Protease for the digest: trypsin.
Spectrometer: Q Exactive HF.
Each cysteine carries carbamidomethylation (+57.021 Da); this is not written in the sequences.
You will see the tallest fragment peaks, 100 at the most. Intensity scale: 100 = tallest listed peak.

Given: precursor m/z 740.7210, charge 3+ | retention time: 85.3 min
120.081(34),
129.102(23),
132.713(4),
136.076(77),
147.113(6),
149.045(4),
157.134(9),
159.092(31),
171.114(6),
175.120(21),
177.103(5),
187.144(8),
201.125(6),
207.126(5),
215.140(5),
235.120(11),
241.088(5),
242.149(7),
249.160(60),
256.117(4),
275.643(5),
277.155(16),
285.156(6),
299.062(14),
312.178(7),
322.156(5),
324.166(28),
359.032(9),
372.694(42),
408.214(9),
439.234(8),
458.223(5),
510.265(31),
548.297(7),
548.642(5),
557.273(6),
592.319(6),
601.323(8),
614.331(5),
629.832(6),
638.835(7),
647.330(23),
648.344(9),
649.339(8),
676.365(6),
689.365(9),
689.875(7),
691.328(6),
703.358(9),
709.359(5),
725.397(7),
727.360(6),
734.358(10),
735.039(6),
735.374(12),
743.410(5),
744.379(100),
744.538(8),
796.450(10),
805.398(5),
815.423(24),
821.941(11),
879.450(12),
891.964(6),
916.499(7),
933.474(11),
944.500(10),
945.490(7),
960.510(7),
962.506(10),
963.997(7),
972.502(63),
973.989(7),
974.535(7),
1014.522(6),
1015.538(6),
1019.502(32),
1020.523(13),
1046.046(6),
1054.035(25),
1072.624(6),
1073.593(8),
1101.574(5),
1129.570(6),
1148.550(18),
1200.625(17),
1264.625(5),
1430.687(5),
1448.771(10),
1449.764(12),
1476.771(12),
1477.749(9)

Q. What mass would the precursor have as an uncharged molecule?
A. That works out to 2219.141 Da: (m/z − 1.00728) × 3.

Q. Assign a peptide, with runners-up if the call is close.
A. {"LYWDKPIREGFAPHTAYR": "90%"}

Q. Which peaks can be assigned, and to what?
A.
ion	m/z
y(1)+	175.120
y(4)+	510.265
y(5)+	647.330
y(5)++	324.166
y(6)+	744.379
y(6)++	372.694
y(7)+	815.423
y(7)++	408.214
y(9)+	1019.502
y(10)+	1148.550
y(12)++	709.359
y(14)++	821.941
y(15)++	879.450
y(16)++	972.502
y(17)++	1054.035
b(2)+	277.155
b(7)+	916.499
b(9)++	601.323
b(10)++	629.832
b(11)++	703.358
b(12)+	1476.771
y(6)-NH3+	727.360
y(16)-NH3++	963.997
b(9)-H2O++	592.319
b(16)-NH3++	933.474
b(17)-H2O++	1014.522
a(2)+	249.160
a(12)+	1448.771
precursor-NH3+++	735.039
internal PH-CO	207.126
internal PH	235.120
imm. F	120.081
imm. Y	136.076
imm. W	159.092
precursor-NH3+++ iso1	735.374
a(12)+ iso1	1449.764

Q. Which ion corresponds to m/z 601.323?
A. The signal at m/z 601.323 corresponds to b(9)++, namely the first 9 residues (LYWDKPIRE), charge 2+.